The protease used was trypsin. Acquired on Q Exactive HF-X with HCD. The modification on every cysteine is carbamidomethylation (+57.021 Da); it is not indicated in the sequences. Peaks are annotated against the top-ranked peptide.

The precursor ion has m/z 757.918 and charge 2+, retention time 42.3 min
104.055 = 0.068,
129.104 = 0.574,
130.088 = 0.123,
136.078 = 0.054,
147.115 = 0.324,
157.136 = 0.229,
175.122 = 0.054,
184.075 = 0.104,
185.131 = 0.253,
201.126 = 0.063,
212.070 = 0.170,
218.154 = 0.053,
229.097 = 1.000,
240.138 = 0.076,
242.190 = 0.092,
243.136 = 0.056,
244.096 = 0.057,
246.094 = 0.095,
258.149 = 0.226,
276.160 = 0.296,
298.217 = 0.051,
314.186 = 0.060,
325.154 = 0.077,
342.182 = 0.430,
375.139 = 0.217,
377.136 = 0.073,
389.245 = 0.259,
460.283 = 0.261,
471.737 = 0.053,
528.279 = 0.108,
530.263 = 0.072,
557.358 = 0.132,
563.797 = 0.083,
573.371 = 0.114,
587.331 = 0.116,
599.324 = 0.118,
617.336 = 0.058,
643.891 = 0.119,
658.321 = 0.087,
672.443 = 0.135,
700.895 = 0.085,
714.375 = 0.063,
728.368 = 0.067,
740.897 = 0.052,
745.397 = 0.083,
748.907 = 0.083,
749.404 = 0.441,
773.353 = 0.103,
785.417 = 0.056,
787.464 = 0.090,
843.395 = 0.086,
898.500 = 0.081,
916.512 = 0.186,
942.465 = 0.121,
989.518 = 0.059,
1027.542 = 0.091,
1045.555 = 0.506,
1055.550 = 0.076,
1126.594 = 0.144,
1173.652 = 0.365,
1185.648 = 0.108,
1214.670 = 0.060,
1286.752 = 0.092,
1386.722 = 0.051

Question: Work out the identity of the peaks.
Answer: 147.115 is y1 +K, 276.160 is y2 +E, 389.245 is y3 +L, 460.283 is y4 +A, 573.371 is y5 +L, 672.443 is y6 +V, 787.464 is y7 +D, 916.512 is y8 +E, 1045.555 is y9 +E, 1173.652 is y10 +K, 587.331 is y10²⁺, 700.895 is y12²⁺ +NL, 229.097 is b2 +NN, 342.182 is b3 +L, 599.324 is b5 +KE, 728.368 is b6 +E, 843.395 is b7 +D, 942.465 is b8 +V, 471.737 is b8²⁺, 1055.550 is b9 +L, 528.279 is b9²⁺, 1126.594 is b10 +A, 563.797 is b10²⁺, 129.104 is y1-H2O, 130.088 is y1-NH3, 258.149 is y2-H2O, 898.500 is y8-H2O, 1027.542 is y9-H2O, 212.070 is b2-NH3, 325.154 is b3-NH3, 314.186 is a3, 748.907 is precursor-H2O²⁺, 749.404 is precursor-NH3²⁺, 157.136 is internal LA-CO, 185.131 is internal LA, 242.190 is internal LK, 243.136 is internal LE, 298.217 is internal LAL

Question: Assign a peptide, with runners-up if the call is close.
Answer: NNLKEEDVLALEK, confident

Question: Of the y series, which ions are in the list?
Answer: y1, y2, y3, y4, y5, y6, y7, y8, y9, y10 and y12.

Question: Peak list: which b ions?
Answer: b2, b3, b5, b6, b7, b8, b9 and b10.